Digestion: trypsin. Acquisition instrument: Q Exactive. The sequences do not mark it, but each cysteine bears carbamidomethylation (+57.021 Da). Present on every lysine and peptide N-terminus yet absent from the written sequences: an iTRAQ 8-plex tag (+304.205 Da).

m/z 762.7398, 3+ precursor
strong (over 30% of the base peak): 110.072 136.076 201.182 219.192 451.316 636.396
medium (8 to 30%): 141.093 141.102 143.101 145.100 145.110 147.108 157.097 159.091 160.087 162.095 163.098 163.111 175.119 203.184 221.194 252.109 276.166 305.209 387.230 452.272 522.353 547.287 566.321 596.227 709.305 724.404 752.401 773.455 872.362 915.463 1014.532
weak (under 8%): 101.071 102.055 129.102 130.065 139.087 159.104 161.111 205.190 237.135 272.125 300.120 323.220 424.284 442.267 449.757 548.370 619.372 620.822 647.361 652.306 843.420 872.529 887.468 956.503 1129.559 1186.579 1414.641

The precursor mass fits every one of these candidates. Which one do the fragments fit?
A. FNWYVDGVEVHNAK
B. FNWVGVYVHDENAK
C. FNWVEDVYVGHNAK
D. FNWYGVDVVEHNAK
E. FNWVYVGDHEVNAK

FNWYVDGVEVHNAK, option A. Matched b and y fragment ions: 12 for A, 6 for B, 8 for C, 10 for D and 7 for E.

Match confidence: 0.99
Fragment ions: 110.072: imm H; 136.076: imm Y; 451.316: y1; 636.396: y3; 566.321: b2; 752.401: b3; 522.353: y2; 915.463: b4; 159.091: imm W; 773.455: y4; 305.209: cleaved tag; 387.230: y4^2+; 1014.532: b5; 252.109: int HN; 724.404: a3; 157.097: int GV; 237.135: int VH; 129.102: int GV-28; 887.468: a4; 272.125: int VDG; 1129.559: b6; 1186.579: b7; 424.284: a1; 102.055: imm E; 619.372: y3-17; 872.529: y5